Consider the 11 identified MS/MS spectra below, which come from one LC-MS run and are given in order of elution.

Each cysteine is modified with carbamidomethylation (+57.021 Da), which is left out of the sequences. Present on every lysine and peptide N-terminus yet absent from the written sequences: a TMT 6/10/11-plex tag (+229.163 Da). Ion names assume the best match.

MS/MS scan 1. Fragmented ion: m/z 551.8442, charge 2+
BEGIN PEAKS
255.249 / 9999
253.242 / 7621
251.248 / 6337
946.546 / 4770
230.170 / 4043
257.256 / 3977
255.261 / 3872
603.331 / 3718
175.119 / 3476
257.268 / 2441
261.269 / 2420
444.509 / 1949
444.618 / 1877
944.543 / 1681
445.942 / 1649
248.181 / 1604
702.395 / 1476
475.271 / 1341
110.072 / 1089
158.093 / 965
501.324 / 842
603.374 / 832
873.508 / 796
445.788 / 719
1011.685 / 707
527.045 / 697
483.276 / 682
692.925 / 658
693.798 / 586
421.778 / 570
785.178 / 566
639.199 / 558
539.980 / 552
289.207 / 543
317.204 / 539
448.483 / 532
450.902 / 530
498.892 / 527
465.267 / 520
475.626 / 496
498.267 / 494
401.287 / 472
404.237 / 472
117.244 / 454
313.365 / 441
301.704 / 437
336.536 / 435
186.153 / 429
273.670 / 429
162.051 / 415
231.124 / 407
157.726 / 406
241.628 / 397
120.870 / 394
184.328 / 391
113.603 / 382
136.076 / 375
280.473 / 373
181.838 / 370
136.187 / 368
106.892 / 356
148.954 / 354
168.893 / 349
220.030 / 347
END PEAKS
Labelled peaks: 175.119 [y1 +R] | 401.287 [y3 +LL] | 317.204 [b1 +S] | 404.237 [b2 +S] | 475.271 [b3 +A] | 603.331 [b4 +Q] | 702.395 [b5 +V] | 158.093 [y1-NH3] | 289.207 [a1] | 230.170 [tag ion]
Candidates:
* SSAQVLLR (high, 90%)

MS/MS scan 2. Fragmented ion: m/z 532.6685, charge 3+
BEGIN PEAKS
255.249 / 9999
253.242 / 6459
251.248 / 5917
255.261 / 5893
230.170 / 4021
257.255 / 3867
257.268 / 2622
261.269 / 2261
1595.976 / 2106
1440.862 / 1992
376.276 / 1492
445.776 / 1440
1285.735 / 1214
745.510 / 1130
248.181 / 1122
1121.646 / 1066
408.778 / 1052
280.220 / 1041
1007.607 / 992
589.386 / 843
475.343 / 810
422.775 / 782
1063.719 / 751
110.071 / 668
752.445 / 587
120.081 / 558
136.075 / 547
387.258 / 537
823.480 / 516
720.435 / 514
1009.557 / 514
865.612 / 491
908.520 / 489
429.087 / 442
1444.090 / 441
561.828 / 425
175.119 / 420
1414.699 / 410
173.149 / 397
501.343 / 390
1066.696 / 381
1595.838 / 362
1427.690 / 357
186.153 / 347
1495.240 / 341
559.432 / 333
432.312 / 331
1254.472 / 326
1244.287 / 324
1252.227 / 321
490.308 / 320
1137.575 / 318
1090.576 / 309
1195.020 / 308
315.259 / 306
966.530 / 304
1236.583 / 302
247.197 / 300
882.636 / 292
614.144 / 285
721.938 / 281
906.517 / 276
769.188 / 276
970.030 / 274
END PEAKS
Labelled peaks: 376.276 [y1 +K] | 475.343 [y2 +V] | 589.386 [y3 +N] | 752.445 [y4 +Y] | 823.480 [y5 +A] | 1009.557 [y6 +W] | 387.258 [b2^2 +KW] | 422.775 [b3^2 +A] | 1007.607 [b4 +Y] | 1121.646 [b5 +N] | 559.432 [a1] | 745.510 [a2] | 1595.976 [precursor] | 136.075 [imm(Y)] | 230.170 [tag ion]
Candidates:
* KWAYNVK (high, 90%)

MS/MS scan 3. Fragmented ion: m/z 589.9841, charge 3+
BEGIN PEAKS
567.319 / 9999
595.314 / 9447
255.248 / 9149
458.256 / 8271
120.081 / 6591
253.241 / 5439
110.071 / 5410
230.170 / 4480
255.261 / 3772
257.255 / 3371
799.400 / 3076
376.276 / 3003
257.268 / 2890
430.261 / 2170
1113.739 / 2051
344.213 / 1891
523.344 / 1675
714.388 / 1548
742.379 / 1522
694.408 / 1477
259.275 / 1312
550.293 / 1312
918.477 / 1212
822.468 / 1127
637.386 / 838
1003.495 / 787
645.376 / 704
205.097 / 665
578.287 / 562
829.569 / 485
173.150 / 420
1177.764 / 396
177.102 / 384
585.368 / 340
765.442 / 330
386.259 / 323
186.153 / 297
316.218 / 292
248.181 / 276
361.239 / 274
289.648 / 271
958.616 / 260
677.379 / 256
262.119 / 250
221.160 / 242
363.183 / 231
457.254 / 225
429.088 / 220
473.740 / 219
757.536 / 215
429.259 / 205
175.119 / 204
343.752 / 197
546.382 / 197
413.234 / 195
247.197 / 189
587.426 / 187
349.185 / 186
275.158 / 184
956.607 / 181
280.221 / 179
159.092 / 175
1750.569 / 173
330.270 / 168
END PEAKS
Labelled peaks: 376.276 [y1 +K] | 523.344 [y2 +F] | 637.386 [y3 +N] | 694.408 [y4 +G] | 765.442 [y5 +A] | 822.468 [y6 +G] | 344.213 [b1 +N] | 458.256 [b2 +N] | 595.314 [b3 +H] | 742.379 [b4 +F] | 799.400 [b5 +G] | 473.740 [b6^2 +F] | 1003.495 [b7 +G] | 677.379 [y4-NH3] | 578.287 [b3-NH3] | 289.648 [b3-NH3^2] | 363.183 [b4-NH3^2] | 316.218 [a1] | 430.261 [a2] | 567.319 [a3] | 714.388 [a4] | 177.102 [int. FG-CO] | 205.097 [int. FG] | 262.119 [int. NF] | 110.071 [imm(H)] | 120.081 [imm(F)] | 230.170 [tag ion]
Candidates:
* NNHFGFGAGNFK (very high, 99%)

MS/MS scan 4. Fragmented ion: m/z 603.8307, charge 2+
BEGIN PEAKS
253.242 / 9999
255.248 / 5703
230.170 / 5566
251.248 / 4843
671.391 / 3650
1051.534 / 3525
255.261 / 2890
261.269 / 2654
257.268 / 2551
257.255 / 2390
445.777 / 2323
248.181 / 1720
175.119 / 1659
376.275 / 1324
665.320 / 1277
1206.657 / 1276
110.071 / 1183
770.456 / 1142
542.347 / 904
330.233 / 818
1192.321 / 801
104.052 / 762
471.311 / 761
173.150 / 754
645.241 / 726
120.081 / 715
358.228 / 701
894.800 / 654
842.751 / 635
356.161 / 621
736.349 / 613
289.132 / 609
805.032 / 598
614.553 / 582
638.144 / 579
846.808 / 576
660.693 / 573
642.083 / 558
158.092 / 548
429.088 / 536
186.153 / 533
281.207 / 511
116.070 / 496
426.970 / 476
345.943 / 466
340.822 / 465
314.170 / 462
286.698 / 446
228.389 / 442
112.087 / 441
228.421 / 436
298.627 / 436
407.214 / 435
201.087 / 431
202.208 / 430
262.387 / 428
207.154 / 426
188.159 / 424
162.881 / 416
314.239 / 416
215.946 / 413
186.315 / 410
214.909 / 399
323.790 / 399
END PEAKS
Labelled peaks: 175.119 [y1 +R] | 665.320 [y5] | 736.349 [y6 +A] | 358.228 [b1 +Q] | 471.311 [b2 +I] | 542.347 [b3 +A] | 671.391 [b4 +E] | 770.456 [b5 +V] | 158.092 [y1-NH3] | 289.132 [y2-NH3] | 330.233 [a1] | 1206.657 [precursor] | 104.052 [imm(M)] | 112.087 [imm(R-NH3)] | 230.170 [tag ion]
Candidates:
* QIAEVMMR (very high, 98%)

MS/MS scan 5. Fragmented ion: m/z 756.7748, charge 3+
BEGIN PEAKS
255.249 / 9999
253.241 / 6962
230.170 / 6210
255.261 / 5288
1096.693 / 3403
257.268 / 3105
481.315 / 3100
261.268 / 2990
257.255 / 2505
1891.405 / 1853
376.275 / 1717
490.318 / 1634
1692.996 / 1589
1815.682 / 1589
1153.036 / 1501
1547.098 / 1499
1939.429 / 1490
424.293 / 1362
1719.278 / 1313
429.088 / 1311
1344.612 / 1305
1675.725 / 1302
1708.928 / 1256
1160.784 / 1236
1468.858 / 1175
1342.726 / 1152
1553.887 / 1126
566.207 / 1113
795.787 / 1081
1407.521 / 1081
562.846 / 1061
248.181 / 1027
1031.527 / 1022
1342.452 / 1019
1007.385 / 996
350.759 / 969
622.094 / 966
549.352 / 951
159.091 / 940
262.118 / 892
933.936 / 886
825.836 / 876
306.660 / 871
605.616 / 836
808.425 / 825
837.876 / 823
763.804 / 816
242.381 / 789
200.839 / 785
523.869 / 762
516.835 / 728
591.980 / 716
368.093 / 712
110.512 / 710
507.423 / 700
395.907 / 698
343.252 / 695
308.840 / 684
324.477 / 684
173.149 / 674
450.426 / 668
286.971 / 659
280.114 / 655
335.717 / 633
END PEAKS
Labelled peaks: 376.275 [y1 +K] | 490.318 [y2 +N] | 350.759 [b2^2 +KL] | 424.293 [b3^2 +F] | 481.315 [b4^2 +N] | 562.846 [b5^2 +Y] | 230.170 [tag ion]
Candidates:
* KLFNYIQGNNQNK (high, 90%)

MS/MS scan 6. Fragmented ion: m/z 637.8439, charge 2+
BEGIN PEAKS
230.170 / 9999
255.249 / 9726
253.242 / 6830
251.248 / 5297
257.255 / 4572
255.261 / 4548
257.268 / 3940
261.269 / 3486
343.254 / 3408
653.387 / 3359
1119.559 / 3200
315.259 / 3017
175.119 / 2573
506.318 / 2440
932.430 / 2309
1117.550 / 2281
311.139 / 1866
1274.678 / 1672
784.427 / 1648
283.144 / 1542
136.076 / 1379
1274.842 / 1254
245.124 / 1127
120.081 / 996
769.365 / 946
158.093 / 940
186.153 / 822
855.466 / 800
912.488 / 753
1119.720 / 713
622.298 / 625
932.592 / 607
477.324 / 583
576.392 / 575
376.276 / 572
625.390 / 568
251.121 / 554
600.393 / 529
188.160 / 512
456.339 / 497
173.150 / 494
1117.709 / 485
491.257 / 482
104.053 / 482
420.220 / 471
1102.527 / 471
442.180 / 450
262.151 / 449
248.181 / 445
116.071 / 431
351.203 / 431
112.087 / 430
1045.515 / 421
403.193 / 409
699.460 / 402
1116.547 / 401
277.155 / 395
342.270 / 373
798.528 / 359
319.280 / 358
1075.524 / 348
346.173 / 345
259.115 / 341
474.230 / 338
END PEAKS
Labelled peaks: 175.119 [y1 +R] | 262.151 [y2 +S] | 420.220 [y4 +GT] | 491.257 [y5 +A] | 622.298 [y6 +M] | 769.365 [y7 +F] | 932.430 [y8 +Y] | 343.254 [b1 +I] | 506.318 [b2 +Y] | 653.387 [b3 +F] | 784.427 [b4 +M] | 855.466 [b5 +A] | 912.488 [b6 +G] | 158.093 [y1-NH3] | 245.124 [y2-NH3] | 346.173 [y3-NH3] | 403.193 [y4-NH3] | 474.230 [y5-NH3] | 315.259 [a1] | 625.390 [a3] | 1274.678 [precursor] | 442.180 [int. YFM] | 104.053 [imm(M)] | 112.087 [imm(R-NH3)] | 120.081 [imm(F)] | 136.076 [imm(Y)] | 230.170 [tag ion]
Candidates:
* IYFMAGTSR (very high, 99%)

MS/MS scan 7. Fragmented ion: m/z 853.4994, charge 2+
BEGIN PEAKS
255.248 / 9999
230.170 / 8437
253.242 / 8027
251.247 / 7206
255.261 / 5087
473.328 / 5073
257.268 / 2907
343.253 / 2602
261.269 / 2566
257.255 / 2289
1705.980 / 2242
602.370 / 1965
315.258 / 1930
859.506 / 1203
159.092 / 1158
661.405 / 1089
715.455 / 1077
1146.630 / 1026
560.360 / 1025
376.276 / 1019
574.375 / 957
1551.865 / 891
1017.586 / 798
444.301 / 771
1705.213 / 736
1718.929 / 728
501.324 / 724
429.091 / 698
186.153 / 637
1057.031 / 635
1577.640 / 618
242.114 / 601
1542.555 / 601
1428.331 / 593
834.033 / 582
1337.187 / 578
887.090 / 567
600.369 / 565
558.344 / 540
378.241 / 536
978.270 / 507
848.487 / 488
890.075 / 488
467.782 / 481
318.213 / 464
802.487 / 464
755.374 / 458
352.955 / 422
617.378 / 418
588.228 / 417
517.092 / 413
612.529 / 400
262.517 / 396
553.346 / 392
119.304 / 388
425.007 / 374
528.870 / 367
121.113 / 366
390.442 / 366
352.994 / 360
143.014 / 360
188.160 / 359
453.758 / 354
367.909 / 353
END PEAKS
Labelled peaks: 376.276 [y1 +K] | 473.328 [y2 +P] | 560.360 [y3 +S] | 661.405 [y4 +T] | 343.253 [b1 +L] | 444.301 [b2 +T] | 501.324 [b3 +G] | 602.370 [b4 +T] | 715.455 [b5 +L] | 802.487 [b6 +S] | 859.506 [b7 +G] | 1146.630 [b9 +WT] | 315.258 [a1] | 574.375 [a4] | 1705.980 [precursor] | 159.092 [imm(W)] | 230.170 [tag ion]
Candidates:
* LTGTLSGWTSPK (very high, 99%)

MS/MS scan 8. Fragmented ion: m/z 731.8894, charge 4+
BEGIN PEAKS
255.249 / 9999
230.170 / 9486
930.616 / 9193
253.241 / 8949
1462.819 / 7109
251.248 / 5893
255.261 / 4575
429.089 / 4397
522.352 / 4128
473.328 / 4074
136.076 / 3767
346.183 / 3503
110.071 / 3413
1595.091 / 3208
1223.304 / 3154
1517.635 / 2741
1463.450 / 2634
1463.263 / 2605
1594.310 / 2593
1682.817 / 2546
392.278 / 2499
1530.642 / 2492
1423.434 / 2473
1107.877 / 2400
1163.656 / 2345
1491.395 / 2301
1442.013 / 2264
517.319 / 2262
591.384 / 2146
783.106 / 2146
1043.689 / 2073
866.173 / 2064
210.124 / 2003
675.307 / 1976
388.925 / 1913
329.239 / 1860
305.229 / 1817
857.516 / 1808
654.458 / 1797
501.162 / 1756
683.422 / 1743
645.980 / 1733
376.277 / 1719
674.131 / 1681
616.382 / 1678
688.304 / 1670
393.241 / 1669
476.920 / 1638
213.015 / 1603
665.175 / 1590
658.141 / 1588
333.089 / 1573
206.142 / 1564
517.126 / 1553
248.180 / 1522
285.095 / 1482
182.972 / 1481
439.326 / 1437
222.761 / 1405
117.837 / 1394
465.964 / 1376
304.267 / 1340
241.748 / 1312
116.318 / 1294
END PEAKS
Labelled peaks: 346.183 [y3 +GNR] | 675.307 [y6 +DVD] | 392.278 [b3^2 +KPV] | 930.616 [b4 +F] | 522.352 [b5^2 +I] | 683.422 [b8^2 +HQG] | 110.071 [imm(H)] | 136.076 [imm(Y)] | 230.170 [tag ion]
Candidates:
* KPVFIHQGYMQYLWDVDGNR (high, 90%)

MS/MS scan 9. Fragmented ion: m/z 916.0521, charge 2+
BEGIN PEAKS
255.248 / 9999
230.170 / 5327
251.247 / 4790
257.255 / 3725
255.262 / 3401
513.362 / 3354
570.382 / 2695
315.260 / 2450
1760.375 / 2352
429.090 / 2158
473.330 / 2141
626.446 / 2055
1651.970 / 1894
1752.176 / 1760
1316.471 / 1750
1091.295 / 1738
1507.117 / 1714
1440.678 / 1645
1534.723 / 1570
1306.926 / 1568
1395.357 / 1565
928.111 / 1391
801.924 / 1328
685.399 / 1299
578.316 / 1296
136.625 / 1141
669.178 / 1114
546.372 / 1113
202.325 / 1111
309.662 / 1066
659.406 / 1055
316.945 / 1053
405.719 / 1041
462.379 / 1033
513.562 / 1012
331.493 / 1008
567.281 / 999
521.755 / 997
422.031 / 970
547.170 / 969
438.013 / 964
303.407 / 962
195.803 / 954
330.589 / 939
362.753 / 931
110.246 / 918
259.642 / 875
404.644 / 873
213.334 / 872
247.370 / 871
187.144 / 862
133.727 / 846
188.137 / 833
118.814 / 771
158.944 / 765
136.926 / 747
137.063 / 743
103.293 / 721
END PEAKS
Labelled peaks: 473.330 [y2 +PK] | 570.382 [y3 +P] | 513.362 [b3 +IGL] | 626.446 [b4 +I] | 315.260 [a1] | 230.170 [tag ion]
Candidates:
* IGLIQFCLSPPK (high, 90%)

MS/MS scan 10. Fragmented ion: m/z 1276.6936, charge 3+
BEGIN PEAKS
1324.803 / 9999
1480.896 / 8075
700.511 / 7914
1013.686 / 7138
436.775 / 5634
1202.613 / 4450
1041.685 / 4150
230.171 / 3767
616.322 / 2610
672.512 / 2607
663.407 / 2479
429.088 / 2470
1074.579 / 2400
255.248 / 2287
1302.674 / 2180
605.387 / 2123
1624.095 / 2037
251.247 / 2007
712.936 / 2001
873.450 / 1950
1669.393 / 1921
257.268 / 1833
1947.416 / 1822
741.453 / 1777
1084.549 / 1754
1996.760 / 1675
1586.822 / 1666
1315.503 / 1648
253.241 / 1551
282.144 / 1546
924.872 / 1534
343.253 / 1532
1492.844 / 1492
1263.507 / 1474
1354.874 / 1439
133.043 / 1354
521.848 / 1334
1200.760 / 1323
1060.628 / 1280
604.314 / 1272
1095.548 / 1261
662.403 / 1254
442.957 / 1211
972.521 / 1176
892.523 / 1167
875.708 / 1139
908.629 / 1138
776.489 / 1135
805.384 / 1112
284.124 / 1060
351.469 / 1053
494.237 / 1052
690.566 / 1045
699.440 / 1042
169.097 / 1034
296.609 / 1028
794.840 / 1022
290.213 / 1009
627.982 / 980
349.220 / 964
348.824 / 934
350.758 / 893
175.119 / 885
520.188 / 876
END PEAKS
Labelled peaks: 175.119 [y1 +R] | 616.322 [y5] | 873.450 [y8 +SVA] | 972.521 [y9 +V] | 1202.613 [y11 +ET] | 343.253 [b1 +L] | 700.511 [b2 +K] | 350.758 [b2^2] | 1041.685 [b5 +PPF] | 605.387 [b7^2 +PA] | 1324.803 [b8 +D] | 1480.896 [b10 +VG] | 892.523 [b13^2 +VFG] | 672.512 [a2] | 1013.686 [a5] | 284.124 [int. PAD] | 699.440 [int. KPPF] | 133.043 [imm(C(cam))] | 230.171 [tag ion]
Candidates:
* LKPPFPADVGVFGCPTTVANVETVSVAPAICR (high, 90%)

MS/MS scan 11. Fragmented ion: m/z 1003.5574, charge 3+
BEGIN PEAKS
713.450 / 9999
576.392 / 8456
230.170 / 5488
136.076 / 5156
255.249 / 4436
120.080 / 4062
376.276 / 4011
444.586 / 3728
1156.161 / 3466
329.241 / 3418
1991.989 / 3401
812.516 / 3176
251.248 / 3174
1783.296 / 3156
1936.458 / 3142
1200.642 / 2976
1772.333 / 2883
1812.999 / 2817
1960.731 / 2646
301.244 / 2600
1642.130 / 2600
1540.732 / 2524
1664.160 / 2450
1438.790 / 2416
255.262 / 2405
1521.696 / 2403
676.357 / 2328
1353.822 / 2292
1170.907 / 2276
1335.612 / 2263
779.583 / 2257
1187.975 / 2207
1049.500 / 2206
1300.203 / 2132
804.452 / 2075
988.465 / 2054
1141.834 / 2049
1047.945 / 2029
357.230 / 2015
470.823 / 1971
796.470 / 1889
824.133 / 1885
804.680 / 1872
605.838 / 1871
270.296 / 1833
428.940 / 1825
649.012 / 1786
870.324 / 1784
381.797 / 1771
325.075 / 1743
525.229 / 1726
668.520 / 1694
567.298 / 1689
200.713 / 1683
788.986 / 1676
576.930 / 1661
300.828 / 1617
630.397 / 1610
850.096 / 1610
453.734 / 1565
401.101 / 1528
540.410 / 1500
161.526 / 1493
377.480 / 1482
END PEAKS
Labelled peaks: 376.276 [y1 +K] | 576.392 [y3 +SL] | 713.450 [y4 +H] | 357.230 [y4^2] | 812.516 [y5 +V] | 329.241 [b1 +V] | 1200.642 [b9] | 301.244 [a1] | 525.229 [int. PPNTD] | 120.080 [imm(F)] | 136.076 [imm(Y)] | 230.170 [tag ion]
Candidates:
* VPPNTDSFLYLGSNYVSIVHSLK (high, 90%)

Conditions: Sampled organism(s): Cyprinodon variegatus. Sample details: run type: fraction series; material: liver; sex: male; TMT mix: 5 ethinyl estradiol 100 ng/L pools and 5 solvent control (DMSO) pools; time: 7 days exposure. Enzymatic digestion was performed using trypsin. What were the spectra measured on? LTQ Orbitrap Elite.